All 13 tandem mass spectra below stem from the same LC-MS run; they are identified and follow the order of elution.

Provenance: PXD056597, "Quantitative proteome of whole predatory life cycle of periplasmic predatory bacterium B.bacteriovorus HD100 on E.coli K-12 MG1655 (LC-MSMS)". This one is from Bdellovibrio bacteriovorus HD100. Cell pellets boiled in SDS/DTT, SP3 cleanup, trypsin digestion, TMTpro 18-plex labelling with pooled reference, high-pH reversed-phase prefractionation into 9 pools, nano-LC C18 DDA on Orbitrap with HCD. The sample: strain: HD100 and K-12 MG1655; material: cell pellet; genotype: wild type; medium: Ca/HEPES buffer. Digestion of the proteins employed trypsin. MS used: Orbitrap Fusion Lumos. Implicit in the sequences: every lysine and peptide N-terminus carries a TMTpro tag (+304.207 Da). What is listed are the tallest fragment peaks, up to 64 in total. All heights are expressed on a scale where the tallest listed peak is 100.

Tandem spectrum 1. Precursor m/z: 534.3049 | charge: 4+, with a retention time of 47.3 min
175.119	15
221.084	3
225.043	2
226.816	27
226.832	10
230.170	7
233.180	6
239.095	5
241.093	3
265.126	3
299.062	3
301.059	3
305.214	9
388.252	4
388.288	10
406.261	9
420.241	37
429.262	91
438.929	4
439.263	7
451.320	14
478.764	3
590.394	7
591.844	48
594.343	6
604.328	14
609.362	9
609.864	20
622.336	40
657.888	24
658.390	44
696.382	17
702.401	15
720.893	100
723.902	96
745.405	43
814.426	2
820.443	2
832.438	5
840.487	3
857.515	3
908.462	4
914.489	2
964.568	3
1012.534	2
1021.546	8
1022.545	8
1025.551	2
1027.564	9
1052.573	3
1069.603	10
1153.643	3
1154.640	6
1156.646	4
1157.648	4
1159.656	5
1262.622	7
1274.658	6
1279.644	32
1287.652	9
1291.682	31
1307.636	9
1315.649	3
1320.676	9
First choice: TESPTPPRPLESSK [high]
Modifications: only the fixed ones
Mass error: -1.0 ppm
Matched intensity: 14%
Bond coverage: 6 of 13
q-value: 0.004
Organism: Bdellovibrio bacteriovorus
Order taken from the database: E2-S3, P4-T5, P7-R8, P9-S13
Fragment ions: 451.320: y1; 964.568: y6; 609.362: y8++; 657.888: y9++; 438.929: y9+++; 406.261: b1; 622.336: b3; 820.443: b5; 604.328: b3-H2O; 594.343: a3; 305.214: intact tag

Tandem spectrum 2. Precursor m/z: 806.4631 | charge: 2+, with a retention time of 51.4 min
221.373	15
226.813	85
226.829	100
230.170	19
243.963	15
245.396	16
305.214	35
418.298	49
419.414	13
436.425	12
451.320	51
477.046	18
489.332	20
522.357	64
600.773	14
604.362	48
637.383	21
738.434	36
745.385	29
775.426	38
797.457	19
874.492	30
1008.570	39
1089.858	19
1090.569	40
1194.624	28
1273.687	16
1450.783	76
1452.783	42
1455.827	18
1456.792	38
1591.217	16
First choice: IADGNVTDAK [very high]
Modifications: only the fixed ones
Mass error: -0.5 ppm
Matched intensity: 48%
Bond coverage: 8 of 9
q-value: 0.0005
Organism: Bdellovibrio bacteriovorus
Order taken from the database: G4-N5
Fragment ions: 451.320: y1; 522.357: y2; 637.383: y3; 738.434: y4; 1008.570: y7; 1194.624: y9; 418.298: b1; 489.332: b2; 604.362: b3; 775.426: b5; 874.492: b6; 1090.569: b8; 797.457: prec-H2O++; 305.214: intact tag

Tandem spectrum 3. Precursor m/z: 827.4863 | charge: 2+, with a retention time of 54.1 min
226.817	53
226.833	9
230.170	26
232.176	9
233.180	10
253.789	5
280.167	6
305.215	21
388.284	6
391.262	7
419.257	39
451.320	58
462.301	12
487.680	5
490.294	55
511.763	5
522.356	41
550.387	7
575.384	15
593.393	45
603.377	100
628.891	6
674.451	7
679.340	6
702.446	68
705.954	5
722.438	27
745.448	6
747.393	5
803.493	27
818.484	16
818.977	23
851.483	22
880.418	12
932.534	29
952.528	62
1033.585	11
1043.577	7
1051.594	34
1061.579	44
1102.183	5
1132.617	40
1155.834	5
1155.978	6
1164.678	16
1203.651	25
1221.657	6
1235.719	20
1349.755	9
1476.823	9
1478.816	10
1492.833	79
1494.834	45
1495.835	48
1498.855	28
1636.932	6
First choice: NALVTEEAAK [very high]
Modifications: only the fixed ones
Mass error: -0.8 ppm
Matched intensity: 66%
Bond coverage: 9 of 9
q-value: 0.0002
Organism: Bdellovibrio bacteriovorus
Order taken from the database: none
Fragment ions: 451.320: y1; 522.356: y2; 593.393: y3; 722.438: y4; 851.483: y5; 952.528: y6; 1051.594: y7; 1164.678: y8; 1235.719: y9; 419.257: b1; 490.294: b2; 603.377: b3; 702.446: b4; 803.493: b5; 932.534: b6; 1061.579: b7; 1132.617: b8; 1203.651: b9; 1033.585: y7-H2O; 1043.577: b7-H2O; 391.262: a1; 462.301: a2; 575.384: a3; 674.451: a4; 818.484: prec-H2O++; 818.977: prec-NH3++; 305.215: intact tag

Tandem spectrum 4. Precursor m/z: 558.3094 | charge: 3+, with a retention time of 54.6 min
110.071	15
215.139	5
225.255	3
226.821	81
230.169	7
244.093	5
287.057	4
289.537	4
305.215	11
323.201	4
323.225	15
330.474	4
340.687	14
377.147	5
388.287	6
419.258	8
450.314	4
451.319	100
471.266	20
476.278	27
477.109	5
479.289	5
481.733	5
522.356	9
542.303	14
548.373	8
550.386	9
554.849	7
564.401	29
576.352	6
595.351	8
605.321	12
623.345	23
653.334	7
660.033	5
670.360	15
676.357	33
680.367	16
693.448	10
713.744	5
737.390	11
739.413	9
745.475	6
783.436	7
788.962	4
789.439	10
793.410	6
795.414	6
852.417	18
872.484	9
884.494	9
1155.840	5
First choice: GGGFGGDQELK [very high]
Modifications: only the fixed ones
Mass error: -0.8 ppm
Matched intensity: 40%
Bond coverage: 9 of 10
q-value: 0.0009
Organism: Bdellovibrio bacteriovorus
Order taken from the database: G1-G2
Fragment ions: 451.319: y1; 564.401: y2; 693.448: y3; 419.258: b2; 476.278: b3; 623.345: b4; 680.367: b5; 737.390: b6; 852.417: b7; 595.351: a4; 377.147: internal FGGD; 305.215: intact tag
Probable second peptide in the scan: NADALTLQAPAQR/3 at m/z 558.31, with 471.266: y4; 542.303: y5; 605.321: b3; 670.360: y6; 676.357: b4; 789.439: b5; 884.494: y8

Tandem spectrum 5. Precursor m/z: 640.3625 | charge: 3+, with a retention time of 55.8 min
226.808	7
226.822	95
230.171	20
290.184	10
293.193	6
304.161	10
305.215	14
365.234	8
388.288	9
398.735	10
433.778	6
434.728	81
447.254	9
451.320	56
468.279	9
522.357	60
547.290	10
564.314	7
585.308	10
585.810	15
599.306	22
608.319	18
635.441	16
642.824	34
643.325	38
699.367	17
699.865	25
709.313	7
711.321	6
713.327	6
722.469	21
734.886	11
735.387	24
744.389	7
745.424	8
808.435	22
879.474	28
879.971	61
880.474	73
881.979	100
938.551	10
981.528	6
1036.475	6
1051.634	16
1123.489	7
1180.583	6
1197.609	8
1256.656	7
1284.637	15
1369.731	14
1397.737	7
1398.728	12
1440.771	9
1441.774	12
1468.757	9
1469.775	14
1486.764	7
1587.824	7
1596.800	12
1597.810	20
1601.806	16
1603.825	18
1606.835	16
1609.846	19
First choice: YREDISESLAK [very high]
Modifications: only the fixed ones
Mass error: -0.0 ppm
Matched intensity: 41%
Bond coverage: 7 of 10
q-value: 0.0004
Organism: Bdellovibrio bacteriovorus
Order taken from the database: R2-D4, S6-E7
Fragment ions: 451.320: y1; 522.357: y2; 635.441: y3; 722.469: y4; 938.551: y6; 1051.634: y7; 468.279: b1; 434.728: b4++; 981.528: b5; 1197.609: b7; 599.306: b7++; 1284.637: b8; 642.824: b8++; 1397.737: b9; 699.367: b9++; 1468.757: b10; 734.886: b10++; 1180.583: b7-NH3; 1369.731: a9; 1440.771: a10; 305.215: intact tag; 643.325: b8++ M+1; 699.865: b9++ M+1; 1441.774: a10 M+1

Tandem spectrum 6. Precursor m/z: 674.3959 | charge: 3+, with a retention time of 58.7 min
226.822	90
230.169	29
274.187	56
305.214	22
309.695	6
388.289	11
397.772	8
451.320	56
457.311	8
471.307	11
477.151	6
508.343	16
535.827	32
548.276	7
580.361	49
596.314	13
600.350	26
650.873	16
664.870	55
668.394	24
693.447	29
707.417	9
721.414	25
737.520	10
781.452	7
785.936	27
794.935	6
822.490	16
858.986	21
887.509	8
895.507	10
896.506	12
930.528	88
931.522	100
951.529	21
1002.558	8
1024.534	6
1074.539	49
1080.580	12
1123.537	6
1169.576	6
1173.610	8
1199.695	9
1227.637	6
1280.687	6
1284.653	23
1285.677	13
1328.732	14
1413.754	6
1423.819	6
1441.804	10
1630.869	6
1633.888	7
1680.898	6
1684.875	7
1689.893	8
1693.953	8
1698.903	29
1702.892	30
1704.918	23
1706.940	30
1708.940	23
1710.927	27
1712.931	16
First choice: KGFEEEIEK [very high]
Modifications: only the fixed ones
Mass error: -0.2 ppm
Matched intensity: 37%
Bond coverage: 8 of 8
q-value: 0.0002
Organism: Bdellovibrio bacteriovorus
Order taken from the database: none
Fragment ions: 451.320: y1; 580.361: y2; 693.447: y3; 822.490: y4; 951.529: y5; 1080.580: y6; 1227.637: y7; 1284.653: y8; 737.520: b1; 397.772: b2++; 471.307: b3++; 535.827: b4++; 1199.695: b5; 600.350: b5++; 1328.732: b6; 664.870: b6++; 1441.804: b7; 721.414: b7++; 785.936: b8++; 1423.819: b7-H2O; 668.394: prec-H2O+++; 305.214: intact tag

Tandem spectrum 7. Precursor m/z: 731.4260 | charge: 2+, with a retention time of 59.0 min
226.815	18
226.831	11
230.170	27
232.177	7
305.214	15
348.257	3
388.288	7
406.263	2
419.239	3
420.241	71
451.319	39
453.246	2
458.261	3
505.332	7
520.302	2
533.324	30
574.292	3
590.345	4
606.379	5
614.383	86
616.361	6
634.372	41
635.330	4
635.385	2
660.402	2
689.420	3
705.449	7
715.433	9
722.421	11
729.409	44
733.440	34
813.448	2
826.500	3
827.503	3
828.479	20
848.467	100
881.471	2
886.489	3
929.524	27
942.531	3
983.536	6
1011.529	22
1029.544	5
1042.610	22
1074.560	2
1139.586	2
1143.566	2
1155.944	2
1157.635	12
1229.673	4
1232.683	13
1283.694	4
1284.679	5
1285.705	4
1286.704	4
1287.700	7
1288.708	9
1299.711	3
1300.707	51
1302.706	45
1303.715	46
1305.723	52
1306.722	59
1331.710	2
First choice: DITVDYK [very high]
Modifications: only the fixed ones
Mass error: +0.2 ppm
Matched intensity: 57%
Bond coverage: 6 of 6
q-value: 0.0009
Organism: Bdellovibrio bacteriovorus
Order taken from the database: none
Fragment ions: 451.319: y1; 614.383: y2; 729.409: y3; 828.479: y4; 929.524: y5; 1042.610: y6; 420.241: b1; 533.324: b2; 634.372: b3; 733.440: b4; 848.467: b5; 1011.529: b6; 616.361: b3-H2O; 715.433: b4-H2O; 505.332: a2; 606.379: a3; 705.449: a4; 983.536: a6; 722.421: prec-H2O++; 305.214: intact tag

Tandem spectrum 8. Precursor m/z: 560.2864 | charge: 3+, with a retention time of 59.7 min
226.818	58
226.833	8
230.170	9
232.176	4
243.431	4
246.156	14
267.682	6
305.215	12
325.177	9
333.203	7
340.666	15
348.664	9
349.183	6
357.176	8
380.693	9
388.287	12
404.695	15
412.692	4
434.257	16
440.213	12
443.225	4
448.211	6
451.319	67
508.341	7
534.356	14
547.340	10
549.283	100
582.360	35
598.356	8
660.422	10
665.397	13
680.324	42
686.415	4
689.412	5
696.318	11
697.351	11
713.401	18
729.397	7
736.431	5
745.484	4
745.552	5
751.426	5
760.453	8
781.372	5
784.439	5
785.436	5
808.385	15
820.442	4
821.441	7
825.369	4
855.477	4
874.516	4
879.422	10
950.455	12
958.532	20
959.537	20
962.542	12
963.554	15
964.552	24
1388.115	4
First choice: EDMQAAM[+15.9949]MK [high] / EDMQAAMM[+15.9949]K [very low]
The peaks do not settle the modification site.
Modifications: oxidation on M7
Mass error: -0.7 ppm
Matched intensity: 41%
Bond coverage: 8 of 8
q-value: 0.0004
Organism: Bdellovibrio bacteriovorus
Order taken from the database: none
Fragment ions for the first candidate: 451.319: y1; 582.360: y2; 729.397: y3; 434.257: b1; 549.283: b2; 680.324: b3; 808.385: b4; 879.422: b5; 950.455: b6; 665.397: y3-CH4SO; 736.431: y4-CH4SO; 305.215: intact tag

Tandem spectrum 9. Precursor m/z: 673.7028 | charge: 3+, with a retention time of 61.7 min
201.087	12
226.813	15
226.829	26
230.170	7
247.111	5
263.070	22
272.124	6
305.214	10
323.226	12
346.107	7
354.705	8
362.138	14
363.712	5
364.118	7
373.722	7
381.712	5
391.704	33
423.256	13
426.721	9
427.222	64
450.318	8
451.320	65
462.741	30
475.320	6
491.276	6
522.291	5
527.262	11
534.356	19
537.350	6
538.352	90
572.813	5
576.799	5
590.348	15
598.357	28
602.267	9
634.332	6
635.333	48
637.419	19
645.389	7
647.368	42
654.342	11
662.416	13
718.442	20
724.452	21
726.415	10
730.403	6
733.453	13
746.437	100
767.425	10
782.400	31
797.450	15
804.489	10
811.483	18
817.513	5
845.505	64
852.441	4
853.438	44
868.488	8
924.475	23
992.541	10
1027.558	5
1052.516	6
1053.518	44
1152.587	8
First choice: GLDGVVM[+15.9949]DTSSVSK [very high]
Modifications: oxidation on M7
Mass error: +0.7 ppm
Matched intensity: 43%
Bond coverage: 11 of 13
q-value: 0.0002
Organism: Bdellovibrio bacteriovorus
Order taken from the database: G1-L2, D8-T9
Fragment ions: 451.320: y1; 538.352: y2; 637.419: y3; 724.452: y4; 811.483: y5; 1027.558: y7; 475.320: b2; 590.348: b3; 647.368: b4; 746.437: b5; 845.505: b6; 992.541: b7; 718.442: a5; 817.513: a6; 272.124: internal DGV; 346.107: internal M[+15.9949]DT-H2O; 362.138: internal VM[+15.9949]D; 364.118: internal M[+15.9949]DT; 305.214: intact tag

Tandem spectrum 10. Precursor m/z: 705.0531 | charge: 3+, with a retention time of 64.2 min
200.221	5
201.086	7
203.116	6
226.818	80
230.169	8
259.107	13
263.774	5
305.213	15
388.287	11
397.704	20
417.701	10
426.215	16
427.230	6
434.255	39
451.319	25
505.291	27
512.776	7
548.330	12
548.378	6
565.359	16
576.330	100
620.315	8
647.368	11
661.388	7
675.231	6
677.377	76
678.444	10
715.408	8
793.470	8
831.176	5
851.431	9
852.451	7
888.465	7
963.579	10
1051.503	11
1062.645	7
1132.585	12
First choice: EVNM[+15.9949]GAEVGIDLNK [very high]
Modifications: oxidation on M4
Mass error: -0.3 ppm
Matched intensity: 27%
Bond coverage: 9 of 13
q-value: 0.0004
Organism: Bdellovibrio bacteriovorus
Order taken from the database: V2-N3, M4-G5, A6-E7, G9-I10
Fragment ions: 451.319: y1; 565.359: y2; 678.444: y3; 793.470: y4; 963.579: y6; 1062.645: y7; 434.255: b1; 647.368: b3; 851.431: b5; 1051.503: b7; 548.330: y2-NH3; 305.213: intact tag

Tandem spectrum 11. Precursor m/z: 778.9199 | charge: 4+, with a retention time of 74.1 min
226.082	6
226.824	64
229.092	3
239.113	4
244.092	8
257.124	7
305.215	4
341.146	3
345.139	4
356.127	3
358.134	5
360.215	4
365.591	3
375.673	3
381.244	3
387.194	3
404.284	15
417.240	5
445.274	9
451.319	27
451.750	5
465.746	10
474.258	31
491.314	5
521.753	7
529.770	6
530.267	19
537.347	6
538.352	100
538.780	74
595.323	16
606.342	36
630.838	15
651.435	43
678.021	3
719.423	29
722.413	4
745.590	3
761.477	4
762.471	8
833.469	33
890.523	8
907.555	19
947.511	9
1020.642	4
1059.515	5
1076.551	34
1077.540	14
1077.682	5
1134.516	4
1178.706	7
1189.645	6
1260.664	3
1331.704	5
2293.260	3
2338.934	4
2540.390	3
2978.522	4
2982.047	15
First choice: VSDLNNEIAAASSEQTTGIQQISK [very high]
Modifications: only the fixed ones
Mass error: -1.3 ppm
Matched intensity: 56%
Bond coverage: 16 of 23
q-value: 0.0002
Order taken from the database: A11-T16, T17-G18
Fragment ions: 451.319: y1; 538.352: y2; 651.435: y3; 907.555: y5; 1020.642: y6; 1178.706: y8; 404.284: b1; 491.314: b2; 606.342: b3; 719.423: b4; 833.469: b5; 947.511: b6; 1076.551: b7; 1189.645: b8; 1260.664: b9; 1331.704: b10; 761.477: y4-H2O; 762.471: y4-NH3; 381.244: y4-H2O++; 890.523: y5-NH3; 445.274: y5-H2O++; 1059.515: b7-NH3; 226.082: internal NE-H2O; 229.092: internal NN; 244.092: internal NE; 257.124: internal QQ; 345.139: internal SEQ; 358.134: internal NNE; 305.215: intact tag

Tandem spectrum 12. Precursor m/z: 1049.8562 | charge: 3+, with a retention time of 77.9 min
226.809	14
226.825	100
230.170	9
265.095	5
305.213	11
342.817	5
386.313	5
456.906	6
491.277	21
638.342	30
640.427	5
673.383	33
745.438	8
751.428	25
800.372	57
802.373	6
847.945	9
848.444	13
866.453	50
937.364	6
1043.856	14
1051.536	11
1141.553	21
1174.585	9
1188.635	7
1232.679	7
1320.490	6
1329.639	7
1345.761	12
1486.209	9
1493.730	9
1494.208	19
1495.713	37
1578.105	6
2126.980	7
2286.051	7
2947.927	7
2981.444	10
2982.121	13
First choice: GEFIDGQGSEESFDIKPMYYAR [high]
Modifications: only the fixed ones
Mass error: -1.5 ppm
Matched intensity: 51%
Bond coverage: 9 of 21
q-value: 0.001
Organism: Bdellovibrio bacteriovorus
Order taken from the database: G1-E2, G6-Q7, G8-E11, S12-D14, P17-R22
Fragment ions: 800.372: y6; 1232.679: y7; 1345.761: y8; 673.383: y8++; 847.945: y11++; 1141.553: y17++; 491.277: b2; 638.342: b3; 751.428: b4; 866.453: b5; 1051.536: b7; 1174.585: b16++; 848.444: b5-H2O; 1043.856: prec-H2O+++; 305.213: intact tag

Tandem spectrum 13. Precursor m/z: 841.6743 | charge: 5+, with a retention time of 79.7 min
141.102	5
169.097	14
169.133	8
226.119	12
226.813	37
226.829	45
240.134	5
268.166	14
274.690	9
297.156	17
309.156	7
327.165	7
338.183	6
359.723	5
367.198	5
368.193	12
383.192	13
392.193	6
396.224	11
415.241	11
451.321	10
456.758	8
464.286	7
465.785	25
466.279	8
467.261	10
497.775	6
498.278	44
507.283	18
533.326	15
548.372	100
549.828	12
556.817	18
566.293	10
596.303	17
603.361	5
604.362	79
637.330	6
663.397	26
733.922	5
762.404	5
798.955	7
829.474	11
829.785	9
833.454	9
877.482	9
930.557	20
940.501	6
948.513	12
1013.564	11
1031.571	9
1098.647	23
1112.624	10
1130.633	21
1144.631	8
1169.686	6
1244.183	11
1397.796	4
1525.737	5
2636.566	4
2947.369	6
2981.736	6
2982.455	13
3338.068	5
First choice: EVAPQTTVPAVQAEPIAAPVPVAPTPAQAPAPAVDPK [high]
Modifications: only the fixed ones
Mass error: -2.1 ppm
Matched intensity: 61%
Bond coverage: 12 of 36
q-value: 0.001
Organism: Bdellovibrio bacteriovorus
Order taken from the database: E1-V2, P4-Q5, P9-V11, Q12-Q28, P30-A31, P32-V34
Fragment ions: 451.321: y1; 548.372: y2; 274.690: y2++; 663.397: y3; 930.557: y6; 465.785: y6++; 1098.647: y8; 549.828: y8++; 1169.686: y9; 533.326: b2; 604.362: b3; 829.474: b5; 1031.571: b7; 1130.633: b8; 1397.796: b11; 1013.564: b7-H2O; 1112.624: b8-H2O; 141.102: internal AP-CO; 169.097: internal AP; 226.119: internal PQ; 240.134: internal AAP; 268.166: internal VAP; 297.156: internal APQ; 309.156: internal PQT-H2O; 327.165: internal PQT; 367.198: internal APTP; 368.193: internal PAQA; 383.192: internal PAVD; 396.224: internal VAPQ; 464.286: internal PVPVA; 467.261: internal PAVQA; 566.293: internal PTPAQA; 596.303: internal PAVQAE